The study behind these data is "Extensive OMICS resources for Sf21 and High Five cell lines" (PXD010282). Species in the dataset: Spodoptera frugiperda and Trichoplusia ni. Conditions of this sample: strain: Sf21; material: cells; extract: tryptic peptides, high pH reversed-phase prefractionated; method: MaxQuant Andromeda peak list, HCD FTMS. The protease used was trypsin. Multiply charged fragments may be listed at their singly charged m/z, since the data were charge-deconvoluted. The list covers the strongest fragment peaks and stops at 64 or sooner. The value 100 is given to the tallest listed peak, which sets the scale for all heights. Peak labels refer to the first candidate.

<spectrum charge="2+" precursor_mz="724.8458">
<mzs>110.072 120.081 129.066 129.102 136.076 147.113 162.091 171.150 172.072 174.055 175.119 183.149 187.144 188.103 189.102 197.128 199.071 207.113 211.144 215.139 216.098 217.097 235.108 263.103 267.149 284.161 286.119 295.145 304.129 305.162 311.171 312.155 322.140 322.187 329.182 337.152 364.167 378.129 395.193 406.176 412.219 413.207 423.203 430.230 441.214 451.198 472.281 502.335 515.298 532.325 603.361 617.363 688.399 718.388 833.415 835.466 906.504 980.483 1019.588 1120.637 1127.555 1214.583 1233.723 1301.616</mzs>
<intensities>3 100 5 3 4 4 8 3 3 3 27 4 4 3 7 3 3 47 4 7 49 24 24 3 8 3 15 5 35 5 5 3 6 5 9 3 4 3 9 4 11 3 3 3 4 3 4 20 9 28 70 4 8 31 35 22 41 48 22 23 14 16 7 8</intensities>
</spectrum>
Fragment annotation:
- y1 +R, 175.119
- y2 +F, 322.187
- y4 +PI, 532.325
- y5 +A, 603.361
- y6 +D, 718.388
- y7 +D, 833.415
- y8 +F, 980.483
- y9 +F, 1127.555
- y10 +S, 1214.583
- y11 +S, 1301.616
- b2 +FS, 235.108
- b3 +S, 322.140
- y2-NH3, 305.162
- y4-NH3, 515.298
- b2-H2O, 217.097
- b3-H2O, 304.129
- b4-H2O, 451.198
- a2, 207.113
- internal-PI-CO, 183.149
- internal-PI, 211.144
- internal-FD, 263.103
- internal-FF-CO, 267.149
- internal-FF, 295.145
- internal-FDD, 378.129
- F immonium, 120.081
Plausible peptides:
- FSSFFDDAPIFR (almost certain)
PTMs: none
Chemical formula: C70H93N15O19
Calculated mass: 1447.6772 Da
Precursor mass error: -0.1 ppm
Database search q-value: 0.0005
Protein: RNA helicase (LOC118273201, A0A2H1WMD2)
Protein positions: 403-414
Measured neutral mass: 1447.677 Da